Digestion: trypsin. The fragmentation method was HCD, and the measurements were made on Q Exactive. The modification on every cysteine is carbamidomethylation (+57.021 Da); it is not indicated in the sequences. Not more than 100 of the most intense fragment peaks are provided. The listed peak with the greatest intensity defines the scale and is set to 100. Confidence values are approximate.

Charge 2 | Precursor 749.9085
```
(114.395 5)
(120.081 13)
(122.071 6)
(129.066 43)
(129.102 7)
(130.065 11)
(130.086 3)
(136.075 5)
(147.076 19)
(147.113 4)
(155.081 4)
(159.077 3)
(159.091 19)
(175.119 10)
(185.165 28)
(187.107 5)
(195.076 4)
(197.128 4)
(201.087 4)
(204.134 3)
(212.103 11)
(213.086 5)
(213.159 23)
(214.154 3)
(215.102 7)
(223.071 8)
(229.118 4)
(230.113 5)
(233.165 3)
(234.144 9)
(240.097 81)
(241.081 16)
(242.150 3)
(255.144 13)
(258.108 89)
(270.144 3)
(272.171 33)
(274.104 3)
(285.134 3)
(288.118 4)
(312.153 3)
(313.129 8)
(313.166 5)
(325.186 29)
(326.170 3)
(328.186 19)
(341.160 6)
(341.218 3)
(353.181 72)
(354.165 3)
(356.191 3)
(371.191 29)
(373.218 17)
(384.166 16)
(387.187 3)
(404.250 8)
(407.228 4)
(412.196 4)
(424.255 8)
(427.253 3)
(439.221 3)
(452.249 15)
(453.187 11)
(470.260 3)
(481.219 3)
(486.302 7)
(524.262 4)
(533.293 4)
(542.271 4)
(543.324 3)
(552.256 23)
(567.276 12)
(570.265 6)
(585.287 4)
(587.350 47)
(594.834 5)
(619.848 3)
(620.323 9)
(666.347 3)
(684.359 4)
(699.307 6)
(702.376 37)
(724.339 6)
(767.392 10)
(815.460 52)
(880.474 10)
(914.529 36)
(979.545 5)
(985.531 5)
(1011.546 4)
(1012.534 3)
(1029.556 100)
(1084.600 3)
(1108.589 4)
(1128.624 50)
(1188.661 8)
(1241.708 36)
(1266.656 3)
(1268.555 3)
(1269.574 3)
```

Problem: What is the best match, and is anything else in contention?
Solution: EQLVDVLDTLTPR (confidence 99%)

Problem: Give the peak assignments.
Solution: y1 at 175.119, y2 at 272.171, y3 at 373.218, y4 at 486.302, y5 at 587.350, y6 at 702.376, y7 at 815.460, y8 at 914.529, y9 at 1029.556, y10 at 1128.624, y11 at 1241.708, b2 at 258.108, b3 at 371.191, b4 at 470.260, b5 at 585.287, b6 at 684.359, y2-NH3 at 255.144, y3-NH3 at 356.191, y9-H2O at 1011.546, y9-NH3 at 1012.534, b2-H2O at 240.097, b2-NH3 at 241.081, b3-H2O at 353.181, b3-NH3 at 354.165, b4-H2O at 452.249, b5-H2O at 567.276, b6-H2O at 666.347, b10-H2O at 1108.589, a2 at 230.113, int. LV-CO at 185.165, int. VD-CO at 187.107, int. LV at 213.159, int. QL-CO at 214.154, int. VD at 215.102, int. LD at 229.118, int. QL at 242.150, int. LVD at 328.186, int. QLV at 341.218, int. LVDV at 427.253

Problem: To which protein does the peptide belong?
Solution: RNA polymerase sigma factor SigA (sigA, A3DDV0, Acetivibrio thermocellus), residues 288 to 300; number of other genes with the same peptide: 1.

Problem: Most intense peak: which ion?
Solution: That peak, m/z 1029.556, is y9: the last 9 residues (DVLDTLTPR), charge 1+.